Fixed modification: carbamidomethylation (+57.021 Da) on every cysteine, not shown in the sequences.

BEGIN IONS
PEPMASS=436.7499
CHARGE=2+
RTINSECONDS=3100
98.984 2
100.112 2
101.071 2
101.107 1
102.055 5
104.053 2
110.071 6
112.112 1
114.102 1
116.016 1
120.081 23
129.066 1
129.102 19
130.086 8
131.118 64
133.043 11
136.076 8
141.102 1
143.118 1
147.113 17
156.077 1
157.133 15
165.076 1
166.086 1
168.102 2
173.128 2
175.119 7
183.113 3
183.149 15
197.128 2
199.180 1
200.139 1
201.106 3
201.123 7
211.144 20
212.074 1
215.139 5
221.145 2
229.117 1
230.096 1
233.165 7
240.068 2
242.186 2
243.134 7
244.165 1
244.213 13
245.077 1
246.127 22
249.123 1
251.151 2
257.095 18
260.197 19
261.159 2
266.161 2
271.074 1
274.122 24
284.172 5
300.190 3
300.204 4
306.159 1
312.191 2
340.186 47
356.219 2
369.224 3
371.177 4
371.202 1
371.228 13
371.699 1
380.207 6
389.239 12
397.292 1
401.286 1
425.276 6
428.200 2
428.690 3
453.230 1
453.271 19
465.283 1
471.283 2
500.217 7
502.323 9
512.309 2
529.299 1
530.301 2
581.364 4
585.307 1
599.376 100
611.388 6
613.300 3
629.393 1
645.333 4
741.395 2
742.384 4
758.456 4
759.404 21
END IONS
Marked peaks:
147.11: y1 +K
260.20: y2 +L
389.24: y3 +E
502.32: y4 +L
599.38: y5 +P
300.19: y5 2+
759.40: y6 +C
380.21: y6 2+
274.12: b2 +IC
371.18: b3 +P
613.30: b5 +LE
129.10: y1-H2O
130.09: y1-NH3
242.19: y2-H2O
371.23: y3-H2O
581.36: y5-H2O
741.40: y6-H2O
742.38: y6-NH3
371.20: y6-H2O 2+
246.13: a2
585.31: a5
340.19: int(PLE)
356.22: int(LEL)
453.27: int(PLEL)
500.22: int(CPLE)
101.11: immonium K
102.06: immonium E
133.04: immonium C(cam)
First choice: ICPLELK - firm
Modifications: only the fixed ones
Molecular formula: C39H69N9O11S
Monoisotopic mass: 871.4837 Da
Bonds covered: 6 of 6
Protein: Actin, putative (EHI_008780, C4M0P2)
Position in protein: 93-99
Taxon: Entamoeba histolytica
Neutral mass: 871.485 Da
Residues whose order the peaks leave open: none

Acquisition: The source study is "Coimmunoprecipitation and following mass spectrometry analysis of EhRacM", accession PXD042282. Organism of origin: Entamoeba histolytica HM-1:IMSS. Sample details: strain: HM-1:IMSS; material: trophozoites; genotype: empty vector (pEhEx-HA mock); treatment: DSP crosslinking; medium: BIS medium; extract: anti-HA co-immunoprecipitation eluate. Digestion: trypsin. Analysis was carried out on Orbitrap Fusion Lumos.